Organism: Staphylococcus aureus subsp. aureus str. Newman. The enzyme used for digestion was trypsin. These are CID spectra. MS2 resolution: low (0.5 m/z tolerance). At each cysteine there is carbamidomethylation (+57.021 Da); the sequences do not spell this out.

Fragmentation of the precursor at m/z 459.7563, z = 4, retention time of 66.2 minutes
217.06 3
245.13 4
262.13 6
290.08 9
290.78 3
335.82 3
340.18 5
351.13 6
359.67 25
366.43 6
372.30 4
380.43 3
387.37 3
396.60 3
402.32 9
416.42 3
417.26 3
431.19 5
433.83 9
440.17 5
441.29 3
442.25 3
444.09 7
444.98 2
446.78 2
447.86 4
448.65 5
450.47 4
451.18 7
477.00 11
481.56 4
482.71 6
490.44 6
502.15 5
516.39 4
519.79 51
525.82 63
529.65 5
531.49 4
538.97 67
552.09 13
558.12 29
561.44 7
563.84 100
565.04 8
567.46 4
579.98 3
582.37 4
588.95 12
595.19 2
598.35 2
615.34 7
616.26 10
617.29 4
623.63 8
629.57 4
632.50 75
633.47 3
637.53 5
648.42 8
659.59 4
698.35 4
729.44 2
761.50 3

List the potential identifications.
FNEQLKPLTADYLKR (firm)

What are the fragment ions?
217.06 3 ?
245.13 4 ?
262.13 6 b2
290.08 9 ?
290.78 3 ?
335.82 3 ?
340.18 5 ?
351.13 6 ?
359.67 25 y9+++
366.43 6 ?
372.30 4 ?
380.43 3 ?
387.37 3 ?
396.60 3 ?
402.32 9 y10+++
416.42 3 y3
417.26 3 ?
431.19 5 ?
433.83 9 y7++
440.17 5 ?
441.29 3 ?
442.25 3 ?
444.09 7 ?
444.98 2 ?
446.78 2 ?
447.86 4 ?
448.65 5 ?
450.47 4 ?
451.18 7 ?
477.00 11 b8-H2O++ or y12-H2O+++
481.56 4 ?
482.71 6 ?
490.44 6 ?
502.15 5 ?
516.39 4 ?
519.79 51 ?
525.82 63 y13+++
529.65 5 ?
531.49 4 ?
538.97 67 y9++
552.09 13 ?
558.12 29 ?
561.44 7 ?
563.84 100 y14+++
565.04 8 ?
567.46 4 ?
579.98 3 ?
582.37 4 ?
588.95 12 ?
595.19 2 ?
598.35 2 ?
615.34 7 ?
616.26 10 ?
617.29 4 ?
623.63 8 ?
629.57 4 ?
632.50 75 b5
633.47 3 b5 isotope
637.53 5 ?
648.42 8 ?
659.59 4 ?
698.35 4 ?
729.44 2 ?
761.50 3 ?

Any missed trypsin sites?
Yes, 1: after K14.

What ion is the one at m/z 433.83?
m/z 433.83 corresponds to y7++, i.e. the last 7 residues (TADYLKR), charge 2+.